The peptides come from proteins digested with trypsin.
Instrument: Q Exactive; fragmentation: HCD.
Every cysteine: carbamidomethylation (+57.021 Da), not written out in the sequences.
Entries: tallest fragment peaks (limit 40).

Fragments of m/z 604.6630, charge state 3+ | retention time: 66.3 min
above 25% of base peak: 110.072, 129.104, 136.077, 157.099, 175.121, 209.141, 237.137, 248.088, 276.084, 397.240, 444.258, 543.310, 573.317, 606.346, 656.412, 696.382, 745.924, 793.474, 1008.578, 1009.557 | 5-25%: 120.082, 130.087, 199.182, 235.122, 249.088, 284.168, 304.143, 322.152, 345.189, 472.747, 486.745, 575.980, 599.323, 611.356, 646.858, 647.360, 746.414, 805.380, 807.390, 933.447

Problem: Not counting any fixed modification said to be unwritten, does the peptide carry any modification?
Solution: None to report.

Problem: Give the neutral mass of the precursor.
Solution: The expression (m/z − 1.00728) × 3 evaluates to 1810.967 Da.

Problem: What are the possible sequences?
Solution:
- SPHVVFHGSAHLVPTAR	very strong, 99%

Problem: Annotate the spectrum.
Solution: 110.072 is Imm-H; 120.082 is Imm-F; 157.099 is a2; 175.121 is y1; 209.141 is int. HV-CO; 235.122 is int. PH; 237.137 is int. HV; 304.143 is b3-H2O; 322.152 is b3; 397.240 is y7++; 444.258 is y4; 573.317 is y11++; 646.858 is y12++; 647.360 is y12++ M+1; 656.412 is y6; 696.382 is y13++; 745.924 is y14++; 793.474 is y7; 1008.578 is y10

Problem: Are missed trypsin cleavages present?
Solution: It has none.